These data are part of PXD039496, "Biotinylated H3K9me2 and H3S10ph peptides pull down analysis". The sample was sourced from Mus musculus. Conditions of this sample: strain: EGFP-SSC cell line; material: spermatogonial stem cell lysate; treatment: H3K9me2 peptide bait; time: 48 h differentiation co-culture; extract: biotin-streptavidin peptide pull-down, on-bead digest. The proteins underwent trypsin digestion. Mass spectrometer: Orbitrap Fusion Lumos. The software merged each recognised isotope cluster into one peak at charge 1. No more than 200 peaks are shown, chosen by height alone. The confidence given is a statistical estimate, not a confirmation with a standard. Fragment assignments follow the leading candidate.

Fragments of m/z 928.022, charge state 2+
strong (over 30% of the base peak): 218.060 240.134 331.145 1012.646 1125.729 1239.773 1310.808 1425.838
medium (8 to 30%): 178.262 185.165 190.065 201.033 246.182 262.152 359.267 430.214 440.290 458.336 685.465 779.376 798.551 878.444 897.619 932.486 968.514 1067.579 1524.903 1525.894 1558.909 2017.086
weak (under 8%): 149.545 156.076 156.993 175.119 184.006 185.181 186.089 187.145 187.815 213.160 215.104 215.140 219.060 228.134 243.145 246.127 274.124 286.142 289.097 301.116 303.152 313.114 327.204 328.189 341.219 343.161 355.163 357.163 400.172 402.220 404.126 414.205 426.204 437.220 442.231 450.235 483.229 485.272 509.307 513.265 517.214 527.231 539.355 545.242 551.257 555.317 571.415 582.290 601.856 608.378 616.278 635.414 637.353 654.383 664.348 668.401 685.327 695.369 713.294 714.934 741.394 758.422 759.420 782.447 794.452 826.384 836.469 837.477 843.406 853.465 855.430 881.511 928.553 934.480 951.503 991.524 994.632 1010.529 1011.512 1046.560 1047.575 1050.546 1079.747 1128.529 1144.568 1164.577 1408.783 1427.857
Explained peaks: 246.182: y2 +VK, 359.267: y3 +I, 458.336: y4 +V, 571.415: y5 +L, 685.465: y6 +N, 798.551: y7 +L, 897.619: y8 +V, 1012.646: y9 +S(+27.99), 1125.729: y10 +L, 1239.773: y11 +N, 1310.808: y12 +A, 1425.838: y13 +D, 1524.903: y14 +V, 218.060: b2 +GC(+57.02), 331.145: b3 +I, 430.214: b4 +V, 545.242: b5 +D, 616.278: b6 +A, 843.406: b8 +NL, 994.632: y9-H2O, 527.231: b5-H2O, 713.294: b7-NH3, 826.384: b8-NH3, 190.065: a2, 303.152: a3, 402.220: a4, 185.165: internal-IV-CO, 186.089: internal-AN, 213.160: internal-IV, 215.104: internal-VD, 228.134: internal-NL, 246.127: internal-C(+57.02)I-CO, 274.124: internal-C(+57.02)I, 286.142: internal-VDA, 301.116: internal-DAN, 327.204: internal-VLN, 328.189: internal-IVD, 341.219: internal-LNL, 343.161: internal-NLS(+27.99), 440.290: internal-VLNL, 442.231: internal-NLS(+27.99)V, 219.060: b2 M+1, 1525.894: y14 M+1
Putative peptide: GC(+57.02)IVDANLS(+27.99)VLNLVIVK (0.90)
Formula: C82H143N21O25S; Calculated monoisotopic mass: 1854.0285 Da; Intensity explained: 62%; Bonds covered: 14 of 16; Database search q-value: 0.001; Protein match: Small ribosomal subunit protein eS6 (Rps6, P62754); Taxon: Mus musculus; Observed mass: 1854.029 Da; Order not shown by the fragments: G1-C2, V16-K17